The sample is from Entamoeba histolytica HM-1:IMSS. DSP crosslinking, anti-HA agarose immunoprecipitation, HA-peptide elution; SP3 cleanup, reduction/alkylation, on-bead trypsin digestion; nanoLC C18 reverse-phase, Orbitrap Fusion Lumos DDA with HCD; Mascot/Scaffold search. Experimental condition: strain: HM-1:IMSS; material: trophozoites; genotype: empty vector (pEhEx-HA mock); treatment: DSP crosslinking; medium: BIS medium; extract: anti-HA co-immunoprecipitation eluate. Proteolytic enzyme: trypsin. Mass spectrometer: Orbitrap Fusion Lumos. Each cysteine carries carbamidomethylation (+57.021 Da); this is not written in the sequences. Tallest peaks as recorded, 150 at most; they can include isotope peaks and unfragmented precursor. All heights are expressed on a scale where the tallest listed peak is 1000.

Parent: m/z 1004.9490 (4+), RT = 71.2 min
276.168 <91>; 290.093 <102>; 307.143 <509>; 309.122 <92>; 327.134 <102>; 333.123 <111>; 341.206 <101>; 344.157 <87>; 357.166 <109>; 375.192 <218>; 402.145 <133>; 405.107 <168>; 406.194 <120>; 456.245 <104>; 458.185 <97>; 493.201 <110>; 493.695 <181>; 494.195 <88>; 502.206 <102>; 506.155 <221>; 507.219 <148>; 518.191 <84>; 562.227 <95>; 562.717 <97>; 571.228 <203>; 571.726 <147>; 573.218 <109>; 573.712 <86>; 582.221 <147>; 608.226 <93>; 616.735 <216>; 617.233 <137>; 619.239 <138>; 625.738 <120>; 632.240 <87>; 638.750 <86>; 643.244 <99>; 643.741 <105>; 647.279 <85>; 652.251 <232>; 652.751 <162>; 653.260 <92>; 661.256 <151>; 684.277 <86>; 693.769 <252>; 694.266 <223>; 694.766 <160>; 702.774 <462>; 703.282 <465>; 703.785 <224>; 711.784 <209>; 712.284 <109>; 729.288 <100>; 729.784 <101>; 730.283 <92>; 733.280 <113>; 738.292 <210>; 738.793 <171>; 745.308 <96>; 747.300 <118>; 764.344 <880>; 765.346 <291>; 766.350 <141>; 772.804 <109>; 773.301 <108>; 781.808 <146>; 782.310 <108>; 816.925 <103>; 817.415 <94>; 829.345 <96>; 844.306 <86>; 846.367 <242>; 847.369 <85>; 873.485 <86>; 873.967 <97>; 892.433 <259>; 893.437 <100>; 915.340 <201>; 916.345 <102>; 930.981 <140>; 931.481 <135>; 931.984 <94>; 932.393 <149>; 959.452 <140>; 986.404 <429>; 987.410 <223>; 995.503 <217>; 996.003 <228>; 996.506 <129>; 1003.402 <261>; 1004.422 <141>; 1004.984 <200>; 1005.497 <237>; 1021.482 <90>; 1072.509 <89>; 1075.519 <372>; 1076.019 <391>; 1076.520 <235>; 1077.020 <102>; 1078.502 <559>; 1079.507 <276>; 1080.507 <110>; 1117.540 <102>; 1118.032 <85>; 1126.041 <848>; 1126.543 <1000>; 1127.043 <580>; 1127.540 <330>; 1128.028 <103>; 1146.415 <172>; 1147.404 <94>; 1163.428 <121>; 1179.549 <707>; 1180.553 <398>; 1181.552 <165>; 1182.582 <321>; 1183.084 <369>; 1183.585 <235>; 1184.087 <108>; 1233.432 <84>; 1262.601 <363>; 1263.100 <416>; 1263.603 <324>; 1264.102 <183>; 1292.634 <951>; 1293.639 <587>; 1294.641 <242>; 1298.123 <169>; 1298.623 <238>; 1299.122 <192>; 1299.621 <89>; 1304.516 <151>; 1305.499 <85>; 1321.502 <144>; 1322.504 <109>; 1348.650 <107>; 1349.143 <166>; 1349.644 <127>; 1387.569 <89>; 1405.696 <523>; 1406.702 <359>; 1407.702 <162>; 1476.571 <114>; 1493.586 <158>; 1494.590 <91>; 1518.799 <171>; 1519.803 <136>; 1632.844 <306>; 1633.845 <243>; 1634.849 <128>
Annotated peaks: y2 307.143, y6 764.344, y7 892.433, y8 1021.482, y9 1078.502, y10 1179.549, y11 1292.634, y13 1518.799, y14 1632.844, y14^2 816.925, y16^2 930.981, y17^2 995.503, y18^2 1075.519, y19^2 1126.041, y20^2 1182.582, y21^2 1262.601, y22^2 1298.123, y23^2 1348.650, b3 344.157, b4 507.219, b9^2 502.206, b10 1163.428, b10^2 582.221, b11^2 625.738, b12 1321.502, b12^2 661.256, b13^2 711.784, b14 1493.586, b14^2 747.300, b6-17 684.277, b7-17 844.306, b8-17 915.340, b9-18^2 493.201, b9-17^2 493.695, b10-17 1146.415, b10-18^2 573.218, b10-17^2 573.712, b11-17 1233.432, b11-18^2 616.735, b12-18^2 652.251, b13-18^2 702.774, b14-17 1476.571, b14-18^2 738.292, int(TAC) 333.123, int(CED) 405.107, int(DINL) 456.245, int(TCED) 506.155, int(CEDI) 518.191, b9-17^2+i 494.195, b11-18^2+i 617.233, b12-18^2+i 652.751, b13-18^2+i 703.282, b13-18^2+2i 703.785, b13^2+i 712.284, b14-18^2+i 738.793, y6+i 765.346, y6+2i 766.350, y7+i 893.437, b8-17+i 916.345, y16^2+i 931.481, y16^2+2i 931.984, y17^2+i 996.003, y17^2+2i 996.506, y18^2+i 1076.019, y18^2+2i 1076.520, y18^2+3i 1077.020, y9+i 1079.507, y9+2i 1080.507, y19^2+i 1126.543, y19^2+2i 1127.043, y19^2+3i 1127.540, y10+i 1180.553, y10+2i 1181.552, y20^2+i 1183.084, y20^2+2i 1183.585, y20^2+3i 1184.087, y21^2+i 1263.100, y21^2+2i 1263.603, y21^2+3i 1264.102, y11+i 1293.639, y11+2i 1294.641, y22^2+i 1298.623, y22^2+2i 1299.122, y22^2+3i 1299.621, b12+i 1322.504, y23^2+i 1349.143, y23^2+2i 1349.644, b14+i 1494.590, y13+i 1519.803, y14+i 1633.845, y14+2i 1634.849
Best match: QSQYGHCAACSATACITCEDINLILTGEKPCTVCK
Match confidence: secure, 99%
Modifications: only the fixed ones
Molecular formula: C163H266N48O58S6
Error: +0.1 ppm
Matched intensity: 72%
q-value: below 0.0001
Taxon: Entamoeba histolytica
Precursor neutral mass: 4015.767 Da
Order not fixed by the main ion series: Q1-Q3, G5-A9, D20-I21, P30-V33, C34-K35